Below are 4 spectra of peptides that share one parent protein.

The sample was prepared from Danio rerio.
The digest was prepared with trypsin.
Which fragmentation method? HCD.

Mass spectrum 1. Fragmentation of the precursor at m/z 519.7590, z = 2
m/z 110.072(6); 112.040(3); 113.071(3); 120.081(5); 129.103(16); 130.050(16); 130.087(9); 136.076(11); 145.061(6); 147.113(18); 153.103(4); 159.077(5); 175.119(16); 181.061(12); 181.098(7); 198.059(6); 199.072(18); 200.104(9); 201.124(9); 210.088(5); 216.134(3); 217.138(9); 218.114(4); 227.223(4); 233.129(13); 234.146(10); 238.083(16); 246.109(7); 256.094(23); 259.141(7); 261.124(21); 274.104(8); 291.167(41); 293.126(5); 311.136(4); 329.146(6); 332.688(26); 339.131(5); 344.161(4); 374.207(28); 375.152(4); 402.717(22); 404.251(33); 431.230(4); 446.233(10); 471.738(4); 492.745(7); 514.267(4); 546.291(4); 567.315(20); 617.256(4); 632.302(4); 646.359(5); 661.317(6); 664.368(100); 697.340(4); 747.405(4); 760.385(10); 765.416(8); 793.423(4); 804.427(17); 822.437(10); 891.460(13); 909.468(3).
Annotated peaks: 147.113 -> y1, 234.146 -> y2, 291.167 -> y3, 404.251 -> y4, 567.315 -> y5, 664.368 -> y6, 332.688 -> y6++, 765.416 -> y7, 822.437 -> y8, 909.468 -> y9, 130.050 -> b1, 274.104 -> b3, 375.152 -> b4, 129.103 -> y1-H2O, 130.087 -> y1-NH3, 216.134 -> y2-H2O, 646.359 -> y6-H2O, 747.405 -> y7-H2O, 374.207 -> y7-H2O++, 804.427 -> y8-H2O, 402.717 -> y8-H2O++, 891.460 -> y9-H2O, 446.233 -> y9-H2O++, 199.072 -> b2-H2O, 256.094 -> b3-H2O, 617.256 -> b6-H2O, 246.109 -> a3, 145.061 -> internal-SG, 159.077 -> internal-GT, 233.129 -> internal-PY-CO, 261.124 -> internal-PY, 431.230 -> internal-PYIG, 136.076 -> Y immonium
Putative peptide: [+42.0106]-SSGTPYIGSK
How sure: confident, 99%

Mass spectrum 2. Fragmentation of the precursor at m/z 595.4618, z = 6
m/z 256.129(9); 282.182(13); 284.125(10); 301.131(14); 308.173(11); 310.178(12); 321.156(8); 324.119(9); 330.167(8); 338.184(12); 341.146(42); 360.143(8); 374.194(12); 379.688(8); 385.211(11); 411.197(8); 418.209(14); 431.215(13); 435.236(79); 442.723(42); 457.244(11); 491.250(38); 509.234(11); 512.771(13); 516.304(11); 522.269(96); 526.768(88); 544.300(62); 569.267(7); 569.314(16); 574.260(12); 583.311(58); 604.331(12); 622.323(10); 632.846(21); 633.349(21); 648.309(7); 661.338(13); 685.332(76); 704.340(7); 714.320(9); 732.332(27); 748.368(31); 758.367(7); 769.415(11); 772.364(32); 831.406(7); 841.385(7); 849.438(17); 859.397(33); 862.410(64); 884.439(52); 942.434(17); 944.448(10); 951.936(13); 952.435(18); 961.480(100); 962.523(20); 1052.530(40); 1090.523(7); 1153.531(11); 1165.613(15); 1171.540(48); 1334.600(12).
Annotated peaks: 338.184 -> y2, 435.236 -> y3, 522.269 -> y4, 685.332 -> y5, 772.364 -> y6, 859.397 -> y7, 1171.540 -> y10, 1334.600 -> y11, 951.936 -> y17++, 374.194 -> b3, 431.215 -> b4, 544.300 -> b5, 769.415 -> b7, 385.211 -> b7++, 884.439 -> b8, 442.723 -> b8++, 491.250 -> b9++, 1052.530 -> b10, 526.768 -> b10++, 1165.613 -> b11, 583.311 -> b11++, 632.846 -> b12++, 321.156 -> y2-NH3, 418.209 -> y3-NH3, 841.385 -> y7-H2O, 1153.531 -> y10-H2O, 516.304 -> a5, 282.182 -> internal-PAI, 284.125 -> internal-DPA, 301.131 -> internal-HY, 308.173 -> internal-HGL, 341.146 -> internal-PQD, 411.197 -> internal-SSVH, 509.234 -> internal-PQDPA, 622.323 -> internal-PQDPAI, 633.349 -> b12++ isotope, 952.435 -> y17++ isotope
Putative peptide: VHHGLPQDPAIVQSSVGTSSVHYPSQSSYSPYR
How sure: confident, 99%

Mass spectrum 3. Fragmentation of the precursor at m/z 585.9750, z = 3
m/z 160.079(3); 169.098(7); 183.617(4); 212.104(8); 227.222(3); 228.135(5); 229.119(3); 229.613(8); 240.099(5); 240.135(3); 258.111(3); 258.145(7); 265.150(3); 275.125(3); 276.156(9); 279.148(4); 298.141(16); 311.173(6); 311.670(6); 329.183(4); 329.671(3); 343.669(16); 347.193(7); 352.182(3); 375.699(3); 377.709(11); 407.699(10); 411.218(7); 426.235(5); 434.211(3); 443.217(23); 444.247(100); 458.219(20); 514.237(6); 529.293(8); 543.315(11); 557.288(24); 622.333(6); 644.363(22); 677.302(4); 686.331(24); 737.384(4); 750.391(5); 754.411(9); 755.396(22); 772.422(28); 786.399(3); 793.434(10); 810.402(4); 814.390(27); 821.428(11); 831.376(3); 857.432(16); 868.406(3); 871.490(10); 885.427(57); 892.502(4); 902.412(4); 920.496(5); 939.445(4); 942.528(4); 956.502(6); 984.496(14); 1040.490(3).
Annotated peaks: 276.156 -> y2, 347.193 -> y3, 444.247 -> y4, 543.315 -> y5, 644.363 -> y6, 772.422 -> y7, 871.490 -> y8, 942.528 -> y9, 458.219 -> b4, 229.613 -> b4++, 557.288 -> b5, 279.148 -> b5++, 686.331 -> b6, 343.669 -> b6++, 814.390 -> b7, 407.699 -> b7++, 885.427 -> b8, 443.217 -> b8++, 984.496 -> b9, 258.145 -> y2-H2O, 329.183 -> y3-H2O, 426.235 -> y4-H2O, 754.411 -> y7-H2O, 755.396 -> y7-NH3, 377.709 -> y7-H2O++, 622.333 -> b6-CH4SO, 750.391 -> b7-CH4SO, 821.428 -> b8-CH4SO, 868.406 -> b8-NH3, 434.211 -> b8-H2O++, 920.496 -> b9-CH4SO, 529.293 -> a5, 786.399 -> a7, 857.432 -> a8, 956.502 -> a9, 169.098 -> internal-PA, 228.135 -> internal-VQ, 229.119 -> internal-VE, 240.099 -> internal-EQ-H2O, 258.111 -> internal-EQ, 298.141 -> internal-PAE
Putative peptide: RGPM[+15.9949]VEQAVQTVPAEK
How sure: confident, 99%

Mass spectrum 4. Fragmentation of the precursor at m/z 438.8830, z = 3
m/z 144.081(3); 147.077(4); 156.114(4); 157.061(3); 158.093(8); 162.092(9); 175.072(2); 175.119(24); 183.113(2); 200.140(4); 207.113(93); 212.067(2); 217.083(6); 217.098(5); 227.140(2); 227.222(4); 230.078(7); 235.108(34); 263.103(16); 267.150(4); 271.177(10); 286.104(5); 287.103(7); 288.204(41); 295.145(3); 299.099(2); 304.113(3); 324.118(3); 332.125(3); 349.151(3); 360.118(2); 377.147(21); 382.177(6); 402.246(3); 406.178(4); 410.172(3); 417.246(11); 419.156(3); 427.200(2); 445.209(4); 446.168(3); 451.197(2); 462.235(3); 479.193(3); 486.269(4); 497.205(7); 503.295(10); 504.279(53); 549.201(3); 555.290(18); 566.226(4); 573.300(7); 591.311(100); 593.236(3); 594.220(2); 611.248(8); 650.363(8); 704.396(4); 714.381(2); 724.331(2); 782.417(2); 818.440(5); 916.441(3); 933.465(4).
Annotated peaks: 175.119 -> y1, 288.204 -> y2, 417.246 -> y3, 504.279 -> y4, 591.311 -> y5, 704.396 -> y6, 818.440 -> y7, 933.465 -> y8, 235.108 -> b2, 382.177 -> b3, 497.205 -> b4, 611.248 -> b5, 724.331 -> b6, 158.093 -> y1-NH3, 271.177 -> y2-NH3, 486.269 -> y4-H2O, 573.300 -> y5-H2O, 916.441 -> y8-NH3, 217.098 -> b2-H2O, 479.193 -> b4-H2O, 593.236 -> b5-H2O, 594.220 -> b5-NH3, 207.113 -> a2, 147.077 -> internal-SS-CO, 157.061 -> internal-SS-H2O, 175.072 -> internal-SS, 217.083 -> internal-SE, 230.078 -> internal-DN, 263.103 -> internal-FD, 267.150 -> internal-FF-CO, 286.104 -> internal-SSE-H2O, 295.145 -> internal-FF, 304.113 -> internal-SSE, 377.147 -> internal-FDN, 410.172 -> internal-FFD
Putative peptide: SFFDNISSELR
How sure: confident, 99%

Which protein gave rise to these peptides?
Zgc:55673 protein (lsm14b, A8E580).

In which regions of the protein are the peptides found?
SSGTPYIGSK (2-11), VHHGLPQDPAIVQSSVGTSSVHYPSQSSYSPYR (83-115), RGPMVEQAVQTVPAEK (149-164), SFFDNISSELR (316-326).

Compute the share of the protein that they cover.
70/380 residues (18%).